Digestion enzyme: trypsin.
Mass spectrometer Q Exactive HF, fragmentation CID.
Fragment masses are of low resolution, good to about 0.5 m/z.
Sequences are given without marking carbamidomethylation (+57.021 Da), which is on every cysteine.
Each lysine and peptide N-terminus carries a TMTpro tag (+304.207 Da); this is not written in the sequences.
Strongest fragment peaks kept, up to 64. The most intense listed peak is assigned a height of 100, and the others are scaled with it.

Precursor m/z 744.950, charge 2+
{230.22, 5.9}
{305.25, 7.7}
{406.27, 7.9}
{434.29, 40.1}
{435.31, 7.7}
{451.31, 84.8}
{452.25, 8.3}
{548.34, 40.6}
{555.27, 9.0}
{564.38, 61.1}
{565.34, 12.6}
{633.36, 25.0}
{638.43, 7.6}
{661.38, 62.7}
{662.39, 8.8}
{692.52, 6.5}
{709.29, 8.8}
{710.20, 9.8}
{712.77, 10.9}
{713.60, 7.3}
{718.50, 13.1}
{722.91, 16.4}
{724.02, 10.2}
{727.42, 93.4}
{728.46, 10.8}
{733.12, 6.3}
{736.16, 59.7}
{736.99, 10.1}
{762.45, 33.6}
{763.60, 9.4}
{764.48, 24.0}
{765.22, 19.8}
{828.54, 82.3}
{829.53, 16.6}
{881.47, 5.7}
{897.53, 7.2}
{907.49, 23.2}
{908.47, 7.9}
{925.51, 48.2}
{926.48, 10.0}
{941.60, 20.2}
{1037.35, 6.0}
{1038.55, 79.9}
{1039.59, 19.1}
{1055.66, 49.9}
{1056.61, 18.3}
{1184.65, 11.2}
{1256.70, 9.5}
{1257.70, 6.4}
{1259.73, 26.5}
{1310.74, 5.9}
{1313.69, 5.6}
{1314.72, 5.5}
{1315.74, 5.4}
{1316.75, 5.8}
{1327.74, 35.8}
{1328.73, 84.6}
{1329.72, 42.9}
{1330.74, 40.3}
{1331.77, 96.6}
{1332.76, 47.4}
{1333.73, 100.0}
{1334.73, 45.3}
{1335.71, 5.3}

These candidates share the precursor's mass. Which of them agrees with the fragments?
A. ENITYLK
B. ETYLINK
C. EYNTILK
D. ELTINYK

A (ENITYLK). A count of matched b and y ions gives 12 for A, 5 for B, 6 for C and 5 for D.

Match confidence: near certain
Assigned peaks: {"y1+": 451.31, "y2+": 564.38, "y3+": 727.42, "y4+": 828.54, "y5+": 941.60, "y6+": 1055.66, "b1+": 434.29, "b2+": 548.34, "b3+": 661.38, "b4+": 762.45, "b5+": 925.51, "b6+": 1038.55, "b5-H2O+": 907.49, "a1+": 406.27, "a3+": 633.36, "a5+": 897.53, "p-H2O++": 736.16, "b1+ 13C": 435.31, "y1+ 13C": 452.25, "y2+ 13C": 565.34, "b3+ 13C": 662.39, "y3+ 13C": 728.46, "b4+ 13C": 763.60, "y4+ 13C": 829.53, "b5+ 13C": 926.48, "b6+ 13C": 1039.59, "y6+ 13C": 1056.61}